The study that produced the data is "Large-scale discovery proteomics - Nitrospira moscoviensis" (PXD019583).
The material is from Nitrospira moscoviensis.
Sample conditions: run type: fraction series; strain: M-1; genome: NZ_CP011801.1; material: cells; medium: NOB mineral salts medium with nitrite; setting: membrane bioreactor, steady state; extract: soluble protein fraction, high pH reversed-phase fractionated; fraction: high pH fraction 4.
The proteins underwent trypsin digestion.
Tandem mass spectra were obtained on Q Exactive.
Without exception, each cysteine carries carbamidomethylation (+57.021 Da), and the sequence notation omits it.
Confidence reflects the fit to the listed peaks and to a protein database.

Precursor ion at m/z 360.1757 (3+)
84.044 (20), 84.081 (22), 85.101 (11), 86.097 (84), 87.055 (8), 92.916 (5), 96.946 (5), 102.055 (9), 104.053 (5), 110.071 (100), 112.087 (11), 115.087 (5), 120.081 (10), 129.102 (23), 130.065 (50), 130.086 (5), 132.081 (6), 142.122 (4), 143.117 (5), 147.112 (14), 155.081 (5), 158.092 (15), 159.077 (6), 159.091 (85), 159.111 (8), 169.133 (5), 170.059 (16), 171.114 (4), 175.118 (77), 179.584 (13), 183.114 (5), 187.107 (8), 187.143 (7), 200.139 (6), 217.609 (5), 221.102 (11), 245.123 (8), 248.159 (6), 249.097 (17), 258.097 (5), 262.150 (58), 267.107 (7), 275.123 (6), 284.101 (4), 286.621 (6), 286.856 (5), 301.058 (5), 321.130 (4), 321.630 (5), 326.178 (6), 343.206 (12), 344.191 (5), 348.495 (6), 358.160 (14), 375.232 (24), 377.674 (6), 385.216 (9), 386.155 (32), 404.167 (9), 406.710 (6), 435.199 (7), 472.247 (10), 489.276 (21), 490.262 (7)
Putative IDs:
#1 EHHWNISR - 99%
Theoretical neutral mass: 1077.5104 Da; Precursor error: -4.8 ppm; Matched intensity: 62%; Bond coverage: 6 of 7; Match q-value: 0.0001; From protein: Nitrogen assimilation regulatory protein NtrX (ntrX, A0A0K2G9K9); Protein positions: 430-437; Neutral mass: 1077.505 Da; Order not shown by the fragments: E1-H2
Ion assignments:
Imm-E-H2O 84.04
Imm-L/I 86.10
Imm-N 87.06
a1+ 102.06
Imm-H 110.07
Imm-R-NH3 112.09
y1-NH3+ 158.09
Imm-W 159.09
y1+ 175.12
y2-NH3+ 245.12
b2-H2O+ 249.10
y2+ 262.15
b2+ 267.11
int(HH) 275.12
b4-H2O++ 286.62
y3+ 375.23
b3-H2O+ 386.16
b3+ 404.17
y6++ 406.71
y4-NH3+ 472.25
y4+ 489.28